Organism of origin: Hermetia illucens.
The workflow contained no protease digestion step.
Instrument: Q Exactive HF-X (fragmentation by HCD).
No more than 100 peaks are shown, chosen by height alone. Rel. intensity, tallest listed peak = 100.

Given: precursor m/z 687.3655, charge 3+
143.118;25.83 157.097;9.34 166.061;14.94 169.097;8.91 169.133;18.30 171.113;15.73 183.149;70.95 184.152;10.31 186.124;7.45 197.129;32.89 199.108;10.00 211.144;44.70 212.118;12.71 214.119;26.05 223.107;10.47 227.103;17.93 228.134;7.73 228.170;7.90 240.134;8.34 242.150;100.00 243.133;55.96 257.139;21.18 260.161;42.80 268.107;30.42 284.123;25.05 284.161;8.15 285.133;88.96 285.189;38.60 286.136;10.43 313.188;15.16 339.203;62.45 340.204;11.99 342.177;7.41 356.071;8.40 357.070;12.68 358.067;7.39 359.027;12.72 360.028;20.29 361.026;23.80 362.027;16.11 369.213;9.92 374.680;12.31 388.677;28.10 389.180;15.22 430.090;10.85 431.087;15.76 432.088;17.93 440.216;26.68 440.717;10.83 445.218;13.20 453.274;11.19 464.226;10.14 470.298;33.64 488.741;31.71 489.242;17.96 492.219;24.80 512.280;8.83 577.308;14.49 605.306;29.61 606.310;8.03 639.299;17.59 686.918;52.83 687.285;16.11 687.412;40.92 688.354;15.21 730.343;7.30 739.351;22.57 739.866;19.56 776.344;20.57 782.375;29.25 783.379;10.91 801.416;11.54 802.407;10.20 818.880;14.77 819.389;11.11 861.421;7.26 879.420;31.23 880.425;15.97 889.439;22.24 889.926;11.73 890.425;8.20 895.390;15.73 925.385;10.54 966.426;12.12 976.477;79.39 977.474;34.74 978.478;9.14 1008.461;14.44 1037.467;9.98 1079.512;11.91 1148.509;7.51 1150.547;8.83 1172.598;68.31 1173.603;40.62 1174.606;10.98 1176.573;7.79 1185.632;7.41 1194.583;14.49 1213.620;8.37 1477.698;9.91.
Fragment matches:
y2 +QL: 260.161
y4 +PI: 470.298
b2 +VG: 157.097
b3 +G: 214.119
b4 +V: 313.188
b6 +QA: 512.280
b14: 1194.583
b17 +PEG: 1477.698
b17^2: 739.351
y2-H2O: 242.150
y2-NH3: 243.133
y4-NH3: 453.274
y17-H2O^2: 801.416
b14-H2O: 1176.573
b17-H2O^2: 730.343
a3: 186.124
a4: 285.189
Ranking:
1) VGGVQAAGAASHTSPEGIPIQL (0.90)
Chemical formula: C89H146N26O30; Precursor error: +2.4 ppm; Intensity explained: 20%; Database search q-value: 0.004; Neutral mass: 2059.075 Da; Residues whose order the peaks leave open: V1-G2, Q5-A6, A7-S14, P15-G17, P19-I20, Q21-L22